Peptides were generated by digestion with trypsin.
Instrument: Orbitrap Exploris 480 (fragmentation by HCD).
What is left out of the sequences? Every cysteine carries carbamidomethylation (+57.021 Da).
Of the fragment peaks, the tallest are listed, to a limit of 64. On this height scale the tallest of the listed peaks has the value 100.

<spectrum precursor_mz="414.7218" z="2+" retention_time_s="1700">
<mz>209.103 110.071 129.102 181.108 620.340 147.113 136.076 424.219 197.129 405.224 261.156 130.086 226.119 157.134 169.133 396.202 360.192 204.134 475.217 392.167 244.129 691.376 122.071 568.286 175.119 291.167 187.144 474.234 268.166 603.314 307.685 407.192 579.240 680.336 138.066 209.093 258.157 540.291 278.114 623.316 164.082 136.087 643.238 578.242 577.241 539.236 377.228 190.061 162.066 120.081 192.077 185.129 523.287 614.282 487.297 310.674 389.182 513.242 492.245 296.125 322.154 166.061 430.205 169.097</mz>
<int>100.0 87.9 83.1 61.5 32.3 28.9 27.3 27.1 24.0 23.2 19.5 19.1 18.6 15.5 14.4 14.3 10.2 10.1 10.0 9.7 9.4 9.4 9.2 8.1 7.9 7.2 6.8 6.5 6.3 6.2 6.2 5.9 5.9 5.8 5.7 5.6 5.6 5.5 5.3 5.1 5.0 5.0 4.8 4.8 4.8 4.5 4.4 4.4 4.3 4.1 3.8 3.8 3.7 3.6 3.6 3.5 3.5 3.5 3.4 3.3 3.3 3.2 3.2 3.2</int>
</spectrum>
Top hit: HAPVYNK
Match confidence: secure, 99%
Alternatives: none in contention
PTMs: none; Chemical formula: C38H57N11O10; Intensity explained: 74%; Cleavages seen: 6 of 6; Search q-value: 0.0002; Protein match: RNA methyltransferase (GQ588_05635, A0A857DFV3); Residues: 10-16; Organism: Dehalobacter restrictus; Neutral mass: 827.429 Da; Termini: one end was not made by the enzyme; Residues the ladder does not order: none
Peaks accounted for:
147.11 y1
261.16 y2
424.22 y3
523.29 y4
620.34 y5
310.67 y5++
691.38 y6
209.10 b2
405.22 b4
568.29 b5
129.10 y1-H2O
130.09 y1-NH3
244.13 y2-NH3
407.19 y3-NH3
603.31 y5-NH3
181.11 a2
377.23 a4
540.29 a5
169.10 internal-AP
169.13 internal-PV-CO
197.13 internal-PV
268.17 internal-APV
278.11 internal-YN
360.19 internal-PVY
474.23 internal-PVYN
110.07 H immonium
136.08 Y immonium